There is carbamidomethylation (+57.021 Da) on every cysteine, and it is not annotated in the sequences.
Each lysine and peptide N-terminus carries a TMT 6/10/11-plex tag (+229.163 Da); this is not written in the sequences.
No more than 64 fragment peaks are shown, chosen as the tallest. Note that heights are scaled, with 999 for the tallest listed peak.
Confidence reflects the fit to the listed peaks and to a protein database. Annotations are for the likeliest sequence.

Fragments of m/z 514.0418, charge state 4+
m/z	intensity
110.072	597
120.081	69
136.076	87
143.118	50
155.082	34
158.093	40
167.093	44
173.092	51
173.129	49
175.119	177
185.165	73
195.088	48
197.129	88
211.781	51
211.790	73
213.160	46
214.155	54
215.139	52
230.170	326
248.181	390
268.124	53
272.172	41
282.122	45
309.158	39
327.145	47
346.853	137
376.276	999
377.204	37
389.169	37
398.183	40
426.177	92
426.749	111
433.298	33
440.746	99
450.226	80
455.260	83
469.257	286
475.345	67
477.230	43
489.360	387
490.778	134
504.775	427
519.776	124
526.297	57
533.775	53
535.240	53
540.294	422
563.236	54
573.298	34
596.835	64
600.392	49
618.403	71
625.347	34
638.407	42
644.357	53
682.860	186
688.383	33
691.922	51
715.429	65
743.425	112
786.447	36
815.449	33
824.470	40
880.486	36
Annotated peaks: 376.276 [y1], 489.360 [y2], 618.403 [y3], 644.357 [b5], 743.425 [b6], 880.486 [b7], 440.746 [b7(2+)], 469.257 [b8(2+)], 504.775 [b9(2+)], 540.294 [b10(2+)], 596.835 [b11(2+)], 625.347 [b12(2+)], 682.860 [b13(2+)], 600.392 [y3-H2O], 715.429 [a6], 155.082 [int. TA-H2O], 167.093 [int. HG-CO], 173.092 [int. TA], 195.088 [int. HG], 110.072 [imm. H], 230.170 [cleaved tag]
First choice: ANTAGVHGAALGDAEIK [99%]
PTMs: only the fixed ones
Chemical formula: C83[13C]8H151N23[15N]2O28
Theoretical neutral mass: 2052.1369 Da
Precursor error: +0.6 ppm
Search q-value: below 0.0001
Source protein: Transketolase (Synpcc7942_0538, Q31QU9)
Residues: 262-278
Measured neutral mass: 2052.138 Da
Stretches of unproven order: A1-G5

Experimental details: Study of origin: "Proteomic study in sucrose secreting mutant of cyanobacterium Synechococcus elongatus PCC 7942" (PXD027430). The sample was prepared from Synechococcus elongatus PCC 7942 = FACHB-805. Recorded for this sample: strain: PCC 7942. Proteolytic enzyme: trypsin. These spectra were measured on Q Exactive HF.